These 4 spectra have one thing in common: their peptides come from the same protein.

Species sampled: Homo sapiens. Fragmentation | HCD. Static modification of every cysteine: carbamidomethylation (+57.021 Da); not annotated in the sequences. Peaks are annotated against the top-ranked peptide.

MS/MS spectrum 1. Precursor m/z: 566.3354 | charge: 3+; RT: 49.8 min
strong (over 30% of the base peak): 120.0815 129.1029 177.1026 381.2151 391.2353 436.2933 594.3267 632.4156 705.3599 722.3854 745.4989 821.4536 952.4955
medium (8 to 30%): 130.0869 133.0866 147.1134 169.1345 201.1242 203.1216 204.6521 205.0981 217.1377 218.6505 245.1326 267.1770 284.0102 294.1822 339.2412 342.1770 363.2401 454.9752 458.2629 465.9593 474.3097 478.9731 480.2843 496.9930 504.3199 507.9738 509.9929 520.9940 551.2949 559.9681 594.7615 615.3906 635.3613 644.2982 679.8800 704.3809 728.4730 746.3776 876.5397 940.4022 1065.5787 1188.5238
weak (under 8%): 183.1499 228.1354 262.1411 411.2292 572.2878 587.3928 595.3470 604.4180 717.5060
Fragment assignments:
F immonium: 120.0815
y1-H2O: 129.1029
y1-NH3: 130.0869
y1: 147.1134
internal IM-CO: 217.1377
b4++: 218.6505
internal VQ: 228.1354
internal IM: 245.1326
b5++: 267.1770
y2: 294.1822
b3: 339.2412
internal VQN: 342.1770
y3: 381.2151
internal PPPV: 391.2353
y7++: 411.2292
b4: 436.2933
y4: 480.2843
internal PPPVI: 504.3199
y5: 594.3267
a6: 604.4180
b6-NH3: 615.3906
b6: 632.4156
internal PPPVIM: 635.3613
y12++: 679.8800
y6-H2O: 704.3809
y6-NH3: 705.3599
a7: 717.5060
y6: 722.3854
b7-NH3: 728.4730
b7: 745.4989
y7: 821.4536
b8: 876.5397
y8: 952.4955
y9: 1065.5787
Match: KIPPPVIMVQNVSFK
ID confidence: confident

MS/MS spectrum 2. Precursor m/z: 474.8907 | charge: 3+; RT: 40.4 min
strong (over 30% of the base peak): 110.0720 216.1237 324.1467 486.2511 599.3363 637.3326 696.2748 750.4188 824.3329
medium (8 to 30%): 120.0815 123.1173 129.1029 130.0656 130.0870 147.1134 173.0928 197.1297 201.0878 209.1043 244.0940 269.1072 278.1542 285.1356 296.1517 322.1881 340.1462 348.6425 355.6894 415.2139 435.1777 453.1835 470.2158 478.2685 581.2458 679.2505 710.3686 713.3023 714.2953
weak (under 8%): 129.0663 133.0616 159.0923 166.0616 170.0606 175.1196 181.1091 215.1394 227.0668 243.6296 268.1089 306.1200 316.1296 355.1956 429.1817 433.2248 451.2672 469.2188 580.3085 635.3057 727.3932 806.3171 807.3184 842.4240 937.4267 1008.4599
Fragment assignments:
H immonium: 110.0720
y1-H2O: 129.1029
y1-NH3: 130.0870
y1: 147.1134
W immonium: 159.0923
internal AH-CO: 181.1091
internal AH: 209.1043
y4++: 243.6296
internal QD: 244.0940
internal HM: 269.1072
y2: 278.1542
a2: 296.1517
internal WE: 316.1296
internal IAH: 322.1881
b2: 324.1467
internal AHM: 340.1462
b5++: 348.6425
y6-NH3++: 355.6894
y3: 415.2139
b3-H2O: 435.1777
b3: 453.1835
b7++: 469.2188
y4: 486.2511
b4: 581.2458
y5: 599.3363
b5-NH3: 679.2505
b5: 696.2748
y6-NH3: 710.3686
y6: 727.3932
b6-H2O: 806.3171
b6-NH3: 807.3184
b6: 824.3329
y7: 842.4240
b7: 937.4267
b8: 1008.4599
Match: HWEQDQIAHMK
ID confidence: confident

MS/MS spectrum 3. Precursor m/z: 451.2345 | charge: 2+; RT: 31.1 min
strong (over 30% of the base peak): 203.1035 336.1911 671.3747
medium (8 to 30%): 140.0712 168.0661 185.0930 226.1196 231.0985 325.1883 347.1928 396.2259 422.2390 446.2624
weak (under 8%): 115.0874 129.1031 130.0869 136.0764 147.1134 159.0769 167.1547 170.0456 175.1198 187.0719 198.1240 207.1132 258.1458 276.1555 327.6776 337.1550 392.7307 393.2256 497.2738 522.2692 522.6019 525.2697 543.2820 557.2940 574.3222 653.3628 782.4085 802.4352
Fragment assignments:
y1-H2O: 129.1031
y1-NH3: 130.0869
y1: 147.1134
internal PQ-CO: 198.1240
a2: 203.1035
internal PQ: 226.1196
b2: 231.0985
y2-H2O: 258.1458
y2: 276.1555
internal PQV: 325.1883
y6-NH3++: 327.6776
y6++: 336.1911
y3: 347.1928
internal PQVA: 396.2259
y4: 446.2624
internal PQVAE: 525.2697
y5-NH3: 557.2940
y5: 574.3222
y6-H2O: 653.3628
y6: 671.3747
y7-H2O: 782.4085
Match: TEPQVAEK
ID confidence: confident

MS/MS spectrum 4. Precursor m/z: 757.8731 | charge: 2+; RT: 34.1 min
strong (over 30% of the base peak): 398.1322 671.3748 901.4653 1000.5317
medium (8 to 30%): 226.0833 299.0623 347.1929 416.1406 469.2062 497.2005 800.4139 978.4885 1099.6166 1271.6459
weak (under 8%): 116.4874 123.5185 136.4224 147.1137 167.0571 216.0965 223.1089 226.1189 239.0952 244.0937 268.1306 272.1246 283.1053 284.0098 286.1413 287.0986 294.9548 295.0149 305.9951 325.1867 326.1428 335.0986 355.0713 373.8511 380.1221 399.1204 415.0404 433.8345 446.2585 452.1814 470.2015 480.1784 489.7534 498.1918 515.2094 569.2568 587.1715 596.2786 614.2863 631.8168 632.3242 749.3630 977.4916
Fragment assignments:
y1: 147.1137
a2: 216.0965
b2-H2O: 226.0833
internal PQ: 226.1189
b2: 244.0937
internal GDV: 272.1246
b3-H2O: 283.1053
internal NGD: 287.0986
internal PQV: 325.1867
y3: 347.1929
b4-H2O: 398.1322
b4-NH3: 399.1204
b4: 416.1406
y4: 446.2585
b5-H2O: 497.2005
b5-NH3: 498.1918
b5: 515.2094
b6-H2O: 596.2786
b6: 614.2863
y6: 671.3748
precursor-NH3++: 749.3630
y7: 800.4139
y8: 901.4653
y9: 1000.5317
y10: 1099.6166
y12: 1271.6459
Match: ENGDVVTEPQVAEK
ID confidence: confident

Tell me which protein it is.
ATP-binding cassette sub-family F member 2 (ABCF2, Q9UG63).

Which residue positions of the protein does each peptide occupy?
ENGDVVTEPQVAEK (29-42), TEPQVAEK (35-42), HWEQDQIAHMK (329-339), KIPPPVIMVQNVSFK (390-404).

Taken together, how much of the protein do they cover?
40 out of 623 residues (6%).